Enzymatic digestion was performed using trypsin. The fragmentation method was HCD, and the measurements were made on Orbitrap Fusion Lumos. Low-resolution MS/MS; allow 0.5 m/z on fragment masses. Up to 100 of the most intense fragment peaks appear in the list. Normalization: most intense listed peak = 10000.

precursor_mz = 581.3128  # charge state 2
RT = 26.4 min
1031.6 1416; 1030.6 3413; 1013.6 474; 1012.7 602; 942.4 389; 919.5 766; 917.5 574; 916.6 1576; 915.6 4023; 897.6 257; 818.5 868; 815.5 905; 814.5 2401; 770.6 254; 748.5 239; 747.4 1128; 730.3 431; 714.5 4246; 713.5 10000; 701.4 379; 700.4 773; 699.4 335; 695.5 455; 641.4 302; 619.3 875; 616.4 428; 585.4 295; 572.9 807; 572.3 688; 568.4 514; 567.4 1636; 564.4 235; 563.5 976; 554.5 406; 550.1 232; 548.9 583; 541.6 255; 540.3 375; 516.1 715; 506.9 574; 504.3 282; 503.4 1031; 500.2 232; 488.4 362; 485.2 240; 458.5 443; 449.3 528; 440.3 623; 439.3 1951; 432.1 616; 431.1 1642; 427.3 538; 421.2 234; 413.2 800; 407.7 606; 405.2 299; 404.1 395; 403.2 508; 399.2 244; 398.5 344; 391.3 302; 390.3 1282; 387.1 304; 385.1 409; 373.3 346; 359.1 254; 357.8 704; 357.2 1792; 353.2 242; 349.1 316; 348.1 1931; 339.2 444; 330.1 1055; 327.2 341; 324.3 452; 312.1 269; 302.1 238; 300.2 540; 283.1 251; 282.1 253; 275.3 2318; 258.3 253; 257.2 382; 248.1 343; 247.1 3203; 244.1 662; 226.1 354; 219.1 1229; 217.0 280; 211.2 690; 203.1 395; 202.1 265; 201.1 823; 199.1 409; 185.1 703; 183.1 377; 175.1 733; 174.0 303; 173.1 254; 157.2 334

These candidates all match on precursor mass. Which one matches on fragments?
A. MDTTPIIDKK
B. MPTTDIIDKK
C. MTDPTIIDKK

Candidate A, MDTTPIIDKK. Matched b and y ions by option: 15 for A, 8 for B and 10 for C.

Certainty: very high, 99%
Explained peaks:
219.1 → a2
247.1 → b2
257.2 → y2-H2O
275.3 → y2
330.1 → b3-H2O
348.1 → b3
357.2 → y6(2+)
390.3 → y3
391.3 → y3+i
421.2 → a4
431.1 → b4-H2O
432.1 → b4-H2O+i
503.4 → y4
504.3 → y4+i
616.4 → y5
641.4 → b6-H2O
695.5 → y6-H2O
713.5 → y6
714.5 → y6+i
814.5 → y7
815.5 → y7+i
897.6 → y8-H2O
915.6 → y8
916.6 → y8+i
1012.7 → y9-H2O
1030.6 → y9
1031.6 → y9+i